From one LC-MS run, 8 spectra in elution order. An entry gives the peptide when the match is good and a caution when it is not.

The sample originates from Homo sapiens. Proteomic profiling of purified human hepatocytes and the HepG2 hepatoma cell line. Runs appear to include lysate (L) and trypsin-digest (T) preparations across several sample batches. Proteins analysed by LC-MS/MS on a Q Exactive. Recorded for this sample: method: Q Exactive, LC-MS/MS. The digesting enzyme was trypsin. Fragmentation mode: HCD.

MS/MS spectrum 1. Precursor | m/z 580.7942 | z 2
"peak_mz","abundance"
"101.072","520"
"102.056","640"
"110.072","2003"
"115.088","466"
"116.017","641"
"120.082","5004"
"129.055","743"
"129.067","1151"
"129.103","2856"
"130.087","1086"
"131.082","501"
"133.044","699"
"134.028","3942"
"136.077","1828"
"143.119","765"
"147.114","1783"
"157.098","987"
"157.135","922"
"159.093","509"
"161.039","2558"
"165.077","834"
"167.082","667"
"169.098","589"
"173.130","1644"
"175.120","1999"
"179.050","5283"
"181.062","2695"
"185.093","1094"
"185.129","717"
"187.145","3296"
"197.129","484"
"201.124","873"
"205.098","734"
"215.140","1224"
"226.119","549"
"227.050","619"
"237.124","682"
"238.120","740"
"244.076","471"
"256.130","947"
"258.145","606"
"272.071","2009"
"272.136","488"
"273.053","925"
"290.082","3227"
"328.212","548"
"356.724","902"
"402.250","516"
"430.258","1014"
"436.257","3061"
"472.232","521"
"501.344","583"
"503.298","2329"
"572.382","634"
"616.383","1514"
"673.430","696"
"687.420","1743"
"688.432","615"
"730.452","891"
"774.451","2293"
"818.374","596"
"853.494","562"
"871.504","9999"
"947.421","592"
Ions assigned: y1 at 175.120, y3 at 402.250, y4 at 503.298, y5 at 616.383, y6 at 687.420, y7 at 774.451, y8 at 871.504, y8++ at 436.257, b2 at 290.082, y2-NH3 at 272.136, y8-H2O at 853.494, b2-H2O at 272.071, b2-NH3 at 273.053, a1 at 133.044, internal PSA-H2O at 238.120, internal PSA at 256.130
Best match: C(+57.02)Q(+0.98)PSAITLNR
Confidence: high
Alternative assignments: none
Mods: carbamidomethylation on C1 and deamidation on Q2
Explained intensity: 36%
Protein: Nuclear protein localization protein 4 homolog (NPLOC4, Q8TAT6)
Taxon: Homo sapiens

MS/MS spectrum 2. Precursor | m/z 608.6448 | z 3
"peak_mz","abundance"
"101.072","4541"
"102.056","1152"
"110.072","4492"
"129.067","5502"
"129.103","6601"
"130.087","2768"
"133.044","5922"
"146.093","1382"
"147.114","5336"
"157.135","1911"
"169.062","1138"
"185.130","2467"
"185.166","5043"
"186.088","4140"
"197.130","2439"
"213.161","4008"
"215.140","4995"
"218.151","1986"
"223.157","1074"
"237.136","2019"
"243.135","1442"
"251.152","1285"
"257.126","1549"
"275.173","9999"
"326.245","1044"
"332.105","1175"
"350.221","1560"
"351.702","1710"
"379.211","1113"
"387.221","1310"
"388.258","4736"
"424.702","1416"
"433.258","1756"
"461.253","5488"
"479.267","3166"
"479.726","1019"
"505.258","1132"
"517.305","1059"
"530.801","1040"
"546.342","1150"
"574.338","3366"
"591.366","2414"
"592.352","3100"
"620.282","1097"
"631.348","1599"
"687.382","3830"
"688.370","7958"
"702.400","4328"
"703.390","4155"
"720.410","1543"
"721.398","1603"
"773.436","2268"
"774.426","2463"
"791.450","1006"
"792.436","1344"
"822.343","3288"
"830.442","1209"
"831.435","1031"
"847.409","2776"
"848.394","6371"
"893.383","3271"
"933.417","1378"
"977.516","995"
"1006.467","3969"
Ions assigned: y1 at 147.114, y2 at 218.151, y3 at 275.173, y4 at 388.258, y5 at 517.305, y6 at 631.348, y7 at 688.370, y8 at 848.394, y8++ at 424.702, b2 at 243.135, b4 at 479.267, b5 at 592.352, b6 at 720.410, b7 at 791.450, y1-H2O at 129.103, y1-NH3 at 130.087, b4-H2O at 461.253, b5-H2O at 574.338, b6-H2O at 702.400, b6-NH3 at 703.390, b6-H2O++ at 351.702, b7-H2O at 773.436, b7-NH3 at 774.426, b7-H2O++ at 387.221, b8-H2O at 830.442, b8-NH3 at 831.435, a1 at 102.056, a2 at 215.140, internal AG at 129.067, internal IV-CO at 185.166, internal GQ at 186.088, internal IV at 213.161, internal HL-CO at 223.157, internal VH at 237.136, internal HL at 251.152, internal QAG at 257.126, internal C(+57.02)GN at 332.105, internal IVH at 350.221, internal HLQ at 379.211, immonium Q at 101.072, immonium H at 110.072, immonium C(cam) at 133.044
Best match: EIVHLQAGQC(+57.02)GNQ(+0.98)IGAK
Confidence: low
Alternative assignments: EIVHIQAGQC(+57.02)GNQ(+0.98)IGAK [low]; EIVHLQAGQC(+57.02)GN(+0.98)QIGAK [very low]

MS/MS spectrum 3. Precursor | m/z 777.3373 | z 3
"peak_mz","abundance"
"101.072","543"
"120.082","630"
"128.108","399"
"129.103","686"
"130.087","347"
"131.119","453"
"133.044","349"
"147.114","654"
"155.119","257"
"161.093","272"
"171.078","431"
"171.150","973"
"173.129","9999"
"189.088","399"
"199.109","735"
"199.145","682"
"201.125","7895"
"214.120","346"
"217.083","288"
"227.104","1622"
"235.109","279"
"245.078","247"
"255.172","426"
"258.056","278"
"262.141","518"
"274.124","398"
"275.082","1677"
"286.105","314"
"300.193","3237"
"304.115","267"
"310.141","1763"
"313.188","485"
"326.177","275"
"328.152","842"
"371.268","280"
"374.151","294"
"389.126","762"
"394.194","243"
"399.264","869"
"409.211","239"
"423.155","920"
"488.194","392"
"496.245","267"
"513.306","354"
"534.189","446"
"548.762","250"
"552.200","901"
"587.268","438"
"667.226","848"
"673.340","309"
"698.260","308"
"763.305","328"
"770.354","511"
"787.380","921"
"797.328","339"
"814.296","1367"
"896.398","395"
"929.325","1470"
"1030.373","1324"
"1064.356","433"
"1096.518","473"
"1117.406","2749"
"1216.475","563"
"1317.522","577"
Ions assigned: y1 at 147.114, y2 at 262.141, b2 at 201.125, b3 at 300.193, b4 at 399.264, b5 at 513.306, b6 at 673.340, b7 at 787.380, y1-H2O at 129.103, y1-NH3 at 130.087, y4-NH3 at 534.189, y13-NH3++ at 763.305, b7-NH3 at 770.354, b10-H2O at 1096.518, a2 at 173.129, a4 at 371.268, internal ST-CO at 161.093, internal ST-H2O at 171.078, internal VV-CO at 171.150, internal ST at 189.088, internal PE-CO at 199.109, internal VV at 199.145, internal VN at 214.120, internal TD at 217.083, internal PE at 227.104, internal DE at 245.078, internal NC(+57.02) at 275.082, internal STD-H2O at 286.105, internal STD at 304.115, internal PET-H2O at 310.141, internal VVN at 313.188, internal PET at 328.152, internal VNC(+57.02) at 374.151, internal NC(+57.02)N at 389.126, internal VNC(+57.02)N at 488.194, immonium F at 120.082, immonium C(cam) at 133.044
Best match: TVVVNC(+57.02)NPETVSTDFDEC(+57.02)DK at M+1
Confidence: low
Alternative assignments: TVVVNC(+57.02)N(+0.98)PETVSTDFDEC(+57.02)DK [very low]
Protein: Carbamoyl-phosphate synthase [ammonia], mitochondrial (CPS1, P31327)
Taxon: Homo sapiens

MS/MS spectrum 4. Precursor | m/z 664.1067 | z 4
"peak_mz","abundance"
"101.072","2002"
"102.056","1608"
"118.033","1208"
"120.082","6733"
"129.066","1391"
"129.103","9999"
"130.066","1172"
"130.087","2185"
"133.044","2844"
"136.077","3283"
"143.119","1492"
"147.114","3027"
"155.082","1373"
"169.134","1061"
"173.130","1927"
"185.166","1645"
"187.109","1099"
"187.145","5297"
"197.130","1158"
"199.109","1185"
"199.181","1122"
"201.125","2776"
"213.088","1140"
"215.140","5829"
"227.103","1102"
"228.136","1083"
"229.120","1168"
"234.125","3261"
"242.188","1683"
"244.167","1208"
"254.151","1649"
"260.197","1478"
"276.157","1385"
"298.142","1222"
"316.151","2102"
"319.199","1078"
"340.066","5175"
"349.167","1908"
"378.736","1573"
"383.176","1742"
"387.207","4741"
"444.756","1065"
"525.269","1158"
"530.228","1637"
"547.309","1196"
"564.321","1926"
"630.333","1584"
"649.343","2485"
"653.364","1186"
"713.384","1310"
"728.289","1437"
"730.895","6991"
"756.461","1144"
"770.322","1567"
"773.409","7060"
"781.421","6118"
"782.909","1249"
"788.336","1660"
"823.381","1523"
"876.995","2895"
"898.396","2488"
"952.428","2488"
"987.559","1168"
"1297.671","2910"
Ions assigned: y1 at 147.114, y3 at 319.199, y5 at 547.309, y7 at 773.409, y7++ at 387.207, y12 at 1297.671, y12++ at 649.343, y13++ at 713.384, y16++ at 876.995, b2 at 215.140, b10 at 788.336, y1-H2O at 129.103, y1-NH3 at 130.087, b2-H2O at 197.130, b3-H2O at 254.151, b10-H2O at 770.322, a2 at 187.145, a3 at 244.167, internal PGLEQ at 525.269, immonium Q at 101.072, immonium E at 102.056, immonium C(cam) at 133.044
Best match: LTGAGGGGC(+57.02)GITLLKPGLEQPEVEATK
Confidence: fairly high
Alternative assignments: none
Mods: carbamidomethylation on C9
Explained intensity: 43%
Protein: Mevalonate kinase (MVK, Q03426)
Taxon: Homo sapiens

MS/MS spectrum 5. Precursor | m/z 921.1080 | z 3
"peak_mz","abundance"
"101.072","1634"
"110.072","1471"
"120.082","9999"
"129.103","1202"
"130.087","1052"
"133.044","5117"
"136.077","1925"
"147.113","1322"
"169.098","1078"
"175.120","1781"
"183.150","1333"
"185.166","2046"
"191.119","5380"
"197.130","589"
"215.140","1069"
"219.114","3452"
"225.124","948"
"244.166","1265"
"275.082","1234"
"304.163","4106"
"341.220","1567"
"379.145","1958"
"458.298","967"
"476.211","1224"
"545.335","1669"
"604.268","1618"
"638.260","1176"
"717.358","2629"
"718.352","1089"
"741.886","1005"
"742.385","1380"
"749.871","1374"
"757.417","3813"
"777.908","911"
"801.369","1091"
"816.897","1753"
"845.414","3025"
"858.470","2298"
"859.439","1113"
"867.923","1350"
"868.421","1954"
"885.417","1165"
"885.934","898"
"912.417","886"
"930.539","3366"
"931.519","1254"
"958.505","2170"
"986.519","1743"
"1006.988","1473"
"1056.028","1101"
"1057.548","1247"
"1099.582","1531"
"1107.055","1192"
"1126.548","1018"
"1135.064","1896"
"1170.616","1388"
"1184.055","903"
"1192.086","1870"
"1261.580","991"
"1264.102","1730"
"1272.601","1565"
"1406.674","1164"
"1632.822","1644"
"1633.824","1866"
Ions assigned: y1 at 175.120, y2 at 304.163, y4 at 476.211, y5 at 604.268, y6 at 717.358, y7 at 845.414, y8 at 958.505, y14++ at 816.897, y15++ at 885.417, y18++ at 1056.028, y20++ at 1135.064, y21++ at 1192.086, b2 at 219.114, b3 at 379.145, y20-NH3++ at 1126.548, a2 at 191.119, internal C(+57.02)N at 275.082, internal VIQ at 341.220, immonium Q at 101.072, immonium H at 110.072, immonium F at 120.082, immonium C(cam) at 133.044, immonium Y at 136.077
Best match: FAC(+57.02)NGTVIEHPEYGEVIQLQGDQ(+0.98)R
Confidence: high
Alternative assignments: none
Mods: carbamidomethylation on C3 and deamidation on Q23
Explained intensity: 50%

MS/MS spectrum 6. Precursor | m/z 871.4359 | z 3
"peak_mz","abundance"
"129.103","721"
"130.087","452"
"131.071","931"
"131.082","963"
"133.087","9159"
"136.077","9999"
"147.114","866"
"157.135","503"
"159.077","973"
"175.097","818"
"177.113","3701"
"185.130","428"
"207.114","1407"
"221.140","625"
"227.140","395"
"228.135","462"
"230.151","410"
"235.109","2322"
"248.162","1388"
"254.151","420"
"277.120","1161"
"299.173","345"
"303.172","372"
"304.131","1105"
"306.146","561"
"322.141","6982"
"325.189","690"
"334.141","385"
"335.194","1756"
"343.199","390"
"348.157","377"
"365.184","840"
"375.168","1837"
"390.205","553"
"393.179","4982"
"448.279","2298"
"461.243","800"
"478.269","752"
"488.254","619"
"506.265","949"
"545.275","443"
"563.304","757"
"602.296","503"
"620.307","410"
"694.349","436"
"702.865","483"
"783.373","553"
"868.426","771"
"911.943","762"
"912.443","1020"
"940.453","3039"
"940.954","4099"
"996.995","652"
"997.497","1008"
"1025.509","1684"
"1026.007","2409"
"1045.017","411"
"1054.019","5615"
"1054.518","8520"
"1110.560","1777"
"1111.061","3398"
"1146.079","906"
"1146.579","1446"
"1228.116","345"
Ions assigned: y1 at 147.114, y2 at 248.162, y3 at 335.194, y4 at 448.279, y5 at 563.304, y6 at 694.349, y13++ at 783.373, y15++ at 868.426, y16++ at 911.943, y17++ at 940.453, y18++ at 996.995, y20++ at 1054.019, y21++ at 1110.560, y22++ at 1146.079, b2 at 159.077, b3 at 322.141, b4 at 393.179, b5 at 506.265, b7 at 620.307, y1-H2O at 129.103, y1-NH3 at 130.087, y2-H2O at 230.151, y20-H2O++ at 1045.017, b3-H2O at 304.131, b4-H2O at 375.168, b5-H2O at 488.254, b6-H2O at 545.275, b7-H2O at 602.296, a2 at 131.082, a4 at 365.184, a5 at 478.269, internal AL-CO at 157.135, internal AL at 185.130, internal AY-CO at 207.114, internal LGG at 228.135, internal AY at 235.109, internal ALGG at 299.173, internal AYA at 306.146, immonium Y at 136.077, y16++ M+1 at 912.443, y17++ M+1 at 940.954, y18++ M+1 at 997.497, y20++ M+1 at 1054.518, y21++ M+1 at 1111.061, y22++ M+1 at 1146.579
Best match: SAYALGGLGSGIC(+57.02)PN(+0.98)RETLMDLSTK
Confidence: high
Alternative assignments: none
Mods: carbamidomethylation on C13 and deamidation on N15
Explained intensity: 76%
Protein: Carbamoyl-phosphate synthase [ammonia], mitochondrial (CPS1, P31327)
Taxon: Homo sapiens

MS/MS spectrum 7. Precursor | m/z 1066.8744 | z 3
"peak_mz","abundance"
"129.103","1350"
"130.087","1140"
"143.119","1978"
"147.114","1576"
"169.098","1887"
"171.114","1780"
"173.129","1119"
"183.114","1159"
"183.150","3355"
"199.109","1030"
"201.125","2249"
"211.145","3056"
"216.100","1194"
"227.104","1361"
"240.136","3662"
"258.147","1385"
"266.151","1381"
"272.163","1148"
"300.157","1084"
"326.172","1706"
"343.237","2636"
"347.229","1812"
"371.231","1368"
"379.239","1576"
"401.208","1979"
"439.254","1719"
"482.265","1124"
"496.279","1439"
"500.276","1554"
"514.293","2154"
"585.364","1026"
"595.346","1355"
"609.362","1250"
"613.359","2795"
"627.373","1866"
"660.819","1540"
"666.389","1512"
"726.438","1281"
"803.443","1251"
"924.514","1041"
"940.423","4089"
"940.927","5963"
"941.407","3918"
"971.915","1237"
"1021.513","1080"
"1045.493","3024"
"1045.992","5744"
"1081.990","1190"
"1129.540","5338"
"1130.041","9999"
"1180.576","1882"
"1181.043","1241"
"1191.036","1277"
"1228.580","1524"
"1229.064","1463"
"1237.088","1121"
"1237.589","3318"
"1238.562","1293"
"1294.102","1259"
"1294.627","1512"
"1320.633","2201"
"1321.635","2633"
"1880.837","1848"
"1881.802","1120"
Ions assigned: y1 at 147.114, y3 at 347.229, y5 at 609.362, y6 at 666.389, y7 at 803.443, y9 at 1021.513, y12 at 1320.633, y12++ at 660.819, y17++ at 940.423, y19++ at 1045.493, y21++ at 1129.540, y23++ at 1237.088, b2 at 201.125, b3 at 258.147, b4 at 371.231, b5 at 500.276, b6 at 613.359, b7 at 726.438, y1-H2O at 129.103, y1-NH3 at 130.087, y23-NH3++ at 1228.580, b2-H2O at 183.114, b3-H2O at 240.136, b5-H2O at 482.265, b6-H2O at 595.346, b9-NH3 at 924.514, a2 at 173.129, a4 at 343.237, a6 at 585.364, internal PAP at 266.151, internal TGI at 272.163, internal GIQ(+0.98) at 300.157, internal PAPL at 379.239, internal TGIQ(+0.98) at 401.208, internal PLPTS at 496.279, y17++ M+1 at 940.927, y19++ M+1 at 1045.992, y21++ M+1 at 1130.041, y12 M+1 at 1321.635
Best match: VTGIQ(+0.98)LLNTPAPLPTSC(+57.02)NPSDMSHGYVTVK
Confidence: high
Alternative assignments: none
Mods: deamidation on Q5 and carbamidomethylation on C17
Explained intensity: 65%
Protein: Bifunctional epoxide hydrolase 2 (EPHX2, P34913)
Taxon: Homo sapiens

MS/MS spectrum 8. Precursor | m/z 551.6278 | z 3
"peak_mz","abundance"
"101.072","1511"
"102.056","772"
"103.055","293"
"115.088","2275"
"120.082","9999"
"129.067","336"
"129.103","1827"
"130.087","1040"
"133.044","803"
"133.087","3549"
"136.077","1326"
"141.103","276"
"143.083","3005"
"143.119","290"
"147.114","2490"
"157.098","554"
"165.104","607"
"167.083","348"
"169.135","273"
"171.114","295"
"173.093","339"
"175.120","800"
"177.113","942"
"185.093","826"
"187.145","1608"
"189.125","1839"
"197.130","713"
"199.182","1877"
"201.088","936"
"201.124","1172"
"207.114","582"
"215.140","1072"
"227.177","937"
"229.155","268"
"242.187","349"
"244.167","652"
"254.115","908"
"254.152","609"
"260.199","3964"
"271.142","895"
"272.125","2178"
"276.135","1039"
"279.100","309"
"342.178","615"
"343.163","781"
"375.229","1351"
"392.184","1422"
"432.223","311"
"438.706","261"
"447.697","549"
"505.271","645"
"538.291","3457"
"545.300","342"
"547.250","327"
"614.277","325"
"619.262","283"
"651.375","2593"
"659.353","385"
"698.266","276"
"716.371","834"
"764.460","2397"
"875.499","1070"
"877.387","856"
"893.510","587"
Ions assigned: y1 at 147.114, y2 at 260.199, y3 at 375.229, y4 at 538.291, y5 at 651.375, y6 at 764.460, y7 at 893.510, b2 at 143.083, b3 at 271.142, b4 at 342.178, y1-H2O at 129.103, y1-NH3 at 130.087, y2-H2O at 242.187, y7-H2O at 875.499, b3-NH3 at 254.115, a2 at 115.088, internal PS-CO at 157.098, internal PS-H2O at 167.083, internal PS at 185.093, internal LL-CO at 199.182, internal LL at 227.177, internal PSS at 272.125, internal YD at 279.100, internal APSS at 343.163, internal LYD at 392.184, internal LLYD at 505.271, immonium Q at 101.072, immonium F at 120.082, immonium Y at 136.077
Best match: AAQAPSSFQ(+0.98)LLYDLK
Confidence: low
Alternative assignments: AAQ(+0.98)APSSFQLLYDLK [low]
Protein: C-1-tetrahydrofolate synthase, cytoplasmic (MTHFD1, P11586)
Taxon: Homo sapiens